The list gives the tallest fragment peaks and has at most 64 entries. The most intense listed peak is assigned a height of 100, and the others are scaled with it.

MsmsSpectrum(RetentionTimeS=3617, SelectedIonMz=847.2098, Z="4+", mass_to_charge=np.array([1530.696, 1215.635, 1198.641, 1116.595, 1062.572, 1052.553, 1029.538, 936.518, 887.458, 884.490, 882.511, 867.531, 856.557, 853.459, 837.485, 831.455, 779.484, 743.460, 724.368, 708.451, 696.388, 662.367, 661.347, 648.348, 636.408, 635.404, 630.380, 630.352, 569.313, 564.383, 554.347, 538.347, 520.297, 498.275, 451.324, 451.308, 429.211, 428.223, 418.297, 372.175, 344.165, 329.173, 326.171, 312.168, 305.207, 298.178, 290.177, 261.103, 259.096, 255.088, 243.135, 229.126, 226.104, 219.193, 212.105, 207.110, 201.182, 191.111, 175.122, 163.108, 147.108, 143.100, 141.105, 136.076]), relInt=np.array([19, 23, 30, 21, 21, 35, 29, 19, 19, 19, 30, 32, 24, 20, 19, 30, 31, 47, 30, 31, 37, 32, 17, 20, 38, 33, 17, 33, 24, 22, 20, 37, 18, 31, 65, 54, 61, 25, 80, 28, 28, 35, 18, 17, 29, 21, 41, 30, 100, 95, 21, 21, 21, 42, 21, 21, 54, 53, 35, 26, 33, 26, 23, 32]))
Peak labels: y1 175.122, b1 418.297, y4 498.275, y5 569.313, b3 630.380, b4 743.460, b5 856.557, y9 1029.538, y10 1116.595
Candidate sequences:
* [iTRAQ8plex]-IPDILFNPSLVQTIPGMESFAEIAHSVR	90%
PTMs: an iTRAQ 8-plex tag on the N-terminus; Formula: C147[13C]7H245N38[15N]O44S; Cleavages seen: 9 of 27; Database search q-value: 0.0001; Source protein: Actin-related protein 4 (Ahy_A03g014314, A0A445A2P5); Protein's organism: Arachis hypogaea; Stretches of unproven order: P2-D3, F6-E18, F20-I23, H25-V27

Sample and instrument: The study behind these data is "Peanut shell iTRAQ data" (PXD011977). In terms of species, the sample is from Arachis hypogaea. The sample: run type: fraction series; material: shell; extract: high-pH reversed-phase peptide fraction; itraq channels: mixed treatment conditions. Enzyme used for proteolysis: trypsin. Data acquired on TripleTOF 5600.